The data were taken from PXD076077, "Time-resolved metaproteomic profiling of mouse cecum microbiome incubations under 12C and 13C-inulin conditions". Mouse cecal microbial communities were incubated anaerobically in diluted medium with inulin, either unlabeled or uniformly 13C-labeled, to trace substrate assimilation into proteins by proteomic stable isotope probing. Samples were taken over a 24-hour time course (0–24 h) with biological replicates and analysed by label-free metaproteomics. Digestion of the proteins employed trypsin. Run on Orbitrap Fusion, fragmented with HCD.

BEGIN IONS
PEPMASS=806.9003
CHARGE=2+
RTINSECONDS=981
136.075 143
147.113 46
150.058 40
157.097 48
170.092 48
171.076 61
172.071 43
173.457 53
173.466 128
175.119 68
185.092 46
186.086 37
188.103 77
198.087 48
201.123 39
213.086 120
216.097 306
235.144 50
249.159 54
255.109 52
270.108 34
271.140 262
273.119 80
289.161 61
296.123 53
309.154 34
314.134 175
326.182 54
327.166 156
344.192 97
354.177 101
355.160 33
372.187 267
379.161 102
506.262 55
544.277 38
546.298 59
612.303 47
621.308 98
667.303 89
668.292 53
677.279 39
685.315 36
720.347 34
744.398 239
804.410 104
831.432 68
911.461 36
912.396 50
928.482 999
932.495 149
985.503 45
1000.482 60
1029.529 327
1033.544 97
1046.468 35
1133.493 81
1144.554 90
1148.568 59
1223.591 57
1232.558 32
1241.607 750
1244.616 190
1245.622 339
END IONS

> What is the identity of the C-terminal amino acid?
Residue: arginine (R).

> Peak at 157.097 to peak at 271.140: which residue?
Here the gap is 114.043, a match for asparagine (N) with its residue mass of 114.043.

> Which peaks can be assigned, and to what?
175.119	y1 +R
289.161	y2 +N
546.298	y5 +GTV
744.398	y7 +PT
831.432	y8 +S
928.482	y9 +P
1029.529	y10 +T
1144.554	y11 +D
1241.607	y12 +P
621.308	y12^2
157.097	b2 +VG
271.140	b3 +N
372.187	b4 +T
685.315	b7 +PDT
911.461	y9-17
506.262	y10-18^2
1223.591	y12-18
612.303	y12-18^2
720.347	y14-17^2
354.177	b4-18
355.160	b4-17
667.303	b7-18
668.292	b7-17
344.192	a4
172.071	internal GN
185.092	internal PS
188.103	internal NT-28
198.087	internal NT-18
201.123	internal TV
213.086	internal PD
216.097	internal NT
255.109	internal GNT-18
273.119	internal GNT
296.123	internal TPD-18
314.134	internal TPD

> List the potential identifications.
1) VGNTPDTPSPTGTVNR (confidence 99%)

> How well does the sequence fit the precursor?
Taking 806.8999 as the calculated m/z, the error equals +0.5 ppm.